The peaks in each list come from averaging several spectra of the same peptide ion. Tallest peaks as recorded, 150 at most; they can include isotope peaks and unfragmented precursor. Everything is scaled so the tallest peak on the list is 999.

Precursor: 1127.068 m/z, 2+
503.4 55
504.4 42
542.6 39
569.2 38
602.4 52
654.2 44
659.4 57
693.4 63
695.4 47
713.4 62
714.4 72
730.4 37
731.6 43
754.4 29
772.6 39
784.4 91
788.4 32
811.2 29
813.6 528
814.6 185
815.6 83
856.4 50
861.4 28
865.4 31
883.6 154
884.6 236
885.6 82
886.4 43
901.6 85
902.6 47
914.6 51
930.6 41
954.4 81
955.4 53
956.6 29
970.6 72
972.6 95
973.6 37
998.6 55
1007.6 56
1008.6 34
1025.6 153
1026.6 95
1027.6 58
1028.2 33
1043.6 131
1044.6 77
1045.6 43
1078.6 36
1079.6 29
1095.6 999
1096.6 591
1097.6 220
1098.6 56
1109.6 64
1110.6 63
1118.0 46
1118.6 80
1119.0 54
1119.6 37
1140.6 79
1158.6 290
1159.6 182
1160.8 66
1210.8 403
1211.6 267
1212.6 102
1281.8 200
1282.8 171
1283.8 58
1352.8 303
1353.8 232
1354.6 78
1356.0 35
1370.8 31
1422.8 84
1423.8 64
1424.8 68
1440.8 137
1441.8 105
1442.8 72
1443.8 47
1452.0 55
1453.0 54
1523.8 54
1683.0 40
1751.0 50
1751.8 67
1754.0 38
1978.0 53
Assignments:
503.4: y4
602.4: y5
713.4: b7-H2O
784.4: b8-H2O
813.6: y7
814.6: y7 M+1
883.6: b9-H2O
884.6: y8
885.6: y8 M+1
901.6: b9
902.6: b9 M+1
970.6: y19++
972.6: b10
973.6: b10 M+1
998.6: y9
1025.6: b11-H2O
1026.6: b11-H2O M+1
1043.6: b11
1044.6: b11 M+1
1078.6: y10-NH3
1079.6: y10-NH3 M+1
1095.6: y10
1096.6: y10 M+1
1140.6: b12-H2O
1158.6: b12
1159.6: b12 M+1
1210.8: y11
1281.8: y12
1282.8: y12 M+1
1352.8: y13
1353.8: y13 M+1
1422.8: b15-H2O
1440.8: b15
1441.8: b15 M+1
1452.0: y14
1453.0: y14 M+1
1683.0: y16
1751.0: b18
1978.0: b20
Assignment: EALLGSC[Carbamidomethyl]AVAADPNAPNVQVTR [almost certain, 99%]
Elemental formula: C94H157N29O33S
Explained intensity: 68%
Backbone bonds with an ion: 13 of 21
Order taken from the database: E1-L3, L4-S6, C7-A8, P16-N17, Q19-V20, T21-R22

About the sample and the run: Species: Danio rerio. Note that fragmentation was by CID. MS2 resolution: low (0.5 m/z tolerance).